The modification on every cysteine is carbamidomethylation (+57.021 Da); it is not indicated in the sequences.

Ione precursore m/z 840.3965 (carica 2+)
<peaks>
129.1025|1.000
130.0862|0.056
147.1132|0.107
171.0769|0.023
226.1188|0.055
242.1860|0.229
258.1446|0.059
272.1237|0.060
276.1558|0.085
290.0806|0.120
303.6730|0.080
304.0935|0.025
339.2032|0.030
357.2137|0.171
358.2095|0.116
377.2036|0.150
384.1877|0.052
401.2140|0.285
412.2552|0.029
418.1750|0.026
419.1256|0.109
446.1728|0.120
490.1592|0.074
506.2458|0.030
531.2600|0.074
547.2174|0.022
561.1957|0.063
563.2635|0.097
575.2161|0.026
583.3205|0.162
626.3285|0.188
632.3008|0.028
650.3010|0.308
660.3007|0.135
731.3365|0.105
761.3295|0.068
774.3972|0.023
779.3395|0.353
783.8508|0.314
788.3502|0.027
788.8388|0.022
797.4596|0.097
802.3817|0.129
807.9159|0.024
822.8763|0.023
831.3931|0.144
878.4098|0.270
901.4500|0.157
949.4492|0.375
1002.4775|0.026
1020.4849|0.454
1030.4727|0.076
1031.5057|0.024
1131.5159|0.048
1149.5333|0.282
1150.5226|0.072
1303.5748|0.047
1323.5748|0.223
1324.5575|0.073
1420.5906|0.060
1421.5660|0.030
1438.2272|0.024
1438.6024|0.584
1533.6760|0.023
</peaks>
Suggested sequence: no peptide assigned

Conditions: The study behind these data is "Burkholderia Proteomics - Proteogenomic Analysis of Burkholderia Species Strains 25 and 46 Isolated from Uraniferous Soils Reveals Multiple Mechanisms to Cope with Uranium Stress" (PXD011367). Sample species: Burkholderia sp. H5.7(2011). Sample conditions: strain: SRS-46; genome: SAMN08567954; material: cells; treatment: untreated (no uranium); dose: 0 µM uranium; time: 1 day; medium: 4 M medium with 0.04% yeast extract. The enzyme used for digestion was trypsin. Mass spectrometer used: Q Exactive.